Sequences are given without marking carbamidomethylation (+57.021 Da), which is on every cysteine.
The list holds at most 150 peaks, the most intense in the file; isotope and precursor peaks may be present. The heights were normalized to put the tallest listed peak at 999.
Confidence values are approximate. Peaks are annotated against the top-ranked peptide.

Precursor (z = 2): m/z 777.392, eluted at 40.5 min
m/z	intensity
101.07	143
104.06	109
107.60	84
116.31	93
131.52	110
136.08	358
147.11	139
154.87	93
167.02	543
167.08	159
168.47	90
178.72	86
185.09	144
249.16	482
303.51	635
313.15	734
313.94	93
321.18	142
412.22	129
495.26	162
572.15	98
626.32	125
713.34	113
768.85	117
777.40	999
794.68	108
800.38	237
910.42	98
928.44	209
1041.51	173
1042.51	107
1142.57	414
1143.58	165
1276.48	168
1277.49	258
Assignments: y1 +K (147.11) | y3 +SS (321.18) | y6 +GTF (626.32) | y7 +S (713.34) | y8 +S (800.38) | y9 +Q (928.44) | y10 +I (1041.51) | y11 +T (1142.57) | b2 +(+42.01)-AA (185.09) | b3 +Q (313.15) | b4 +V (412.22) | y9-H2O (910.42) | b2-H2O (167.08) | b5-H2O (495.26) | Imm-Q (101.07) | y10+i (1042.51) | y11+i (1143.58)
Sequences that fit:
1. (+42.01)-AAQVTIQSSGTFSSK (confidence 85%)
2. anything else (confidence 15%)
Mods: acetylation on the N-terminus
Chemical formula: C66H108N18O25
Intensity explained: 43%
Backbone bonds with an ion: 10 of 14
Source protein: Alpha-2-macroglobulin (A2M, P01023)
Protein's organism: Homo sapiens
Residues whose order the peaks leave open: A1-A2, G10-F12

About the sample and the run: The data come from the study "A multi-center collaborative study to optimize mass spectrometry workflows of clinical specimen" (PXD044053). The sample derives from Homo sapiens. Enzyme: trypsin. Precursors were fragmented using HCD.